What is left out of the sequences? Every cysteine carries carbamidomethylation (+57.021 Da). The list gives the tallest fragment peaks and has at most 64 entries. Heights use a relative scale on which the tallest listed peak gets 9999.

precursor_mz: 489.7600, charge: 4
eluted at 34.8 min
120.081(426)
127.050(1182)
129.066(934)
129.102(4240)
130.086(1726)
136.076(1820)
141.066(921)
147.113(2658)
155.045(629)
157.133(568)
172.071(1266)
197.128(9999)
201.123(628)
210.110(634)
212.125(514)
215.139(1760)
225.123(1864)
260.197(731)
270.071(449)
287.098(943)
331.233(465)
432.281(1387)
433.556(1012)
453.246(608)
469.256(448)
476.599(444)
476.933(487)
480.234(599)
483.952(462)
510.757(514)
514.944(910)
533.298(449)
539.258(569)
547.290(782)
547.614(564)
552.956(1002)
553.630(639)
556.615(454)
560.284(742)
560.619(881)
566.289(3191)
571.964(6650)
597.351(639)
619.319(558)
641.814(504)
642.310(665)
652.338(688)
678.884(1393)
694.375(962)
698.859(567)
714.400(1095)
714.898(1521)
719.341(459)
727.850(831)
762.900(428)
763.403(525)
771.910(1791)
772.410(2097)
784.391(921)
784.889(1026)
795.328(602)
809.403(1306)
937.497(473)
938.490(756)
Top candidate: ELGNDAYKKKDFDTALK - 90%
PTMs: none
Elemental formula: C87H138N22O29
Mass error: +5.6 ppm
Matched intensity: 54%
Taxon: Homo sapiens
Observed mass: 1955.011 Da
Interpreted peaks: 120.081 = imm. F | 129.102 = y1-H2O | 130.086 = y1-NH3 | 136.076 = imm. Y | 147.113 = y1 | 172.071 = internal GN | 215.139 = a2 | 225.123 = b2-H2O | 260.197 = y2 | 287.098 = internal GND | 331.233 = y3 | 432.281 = y4 | 469.256 = y8^2+ | 476.599 = y12^3+ | 476.933 = y12^3+ isotope | 514.944 = y13^3+ | 533.298 = y9^2+ | 552.956 = y14^3+ | 571.964 = y15^3+ | 597.351 = y10^2+ | 678.884 = y11^2+ | 694.375 = y6 | 714.400 = y12^2+ | 714.898 = y12^2+ isotope | 762.900 = y13-H2O^2+ | 763.403 = y13-NH3^2+ | 771.910 = y13^2+ | 772.410 = y13^2+ isotope | 809.403 = y7 | 937.497 = y8

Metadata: In terms of species, the sample is from Homo sapiens. Digest: trypsin. Fragmented by HCD.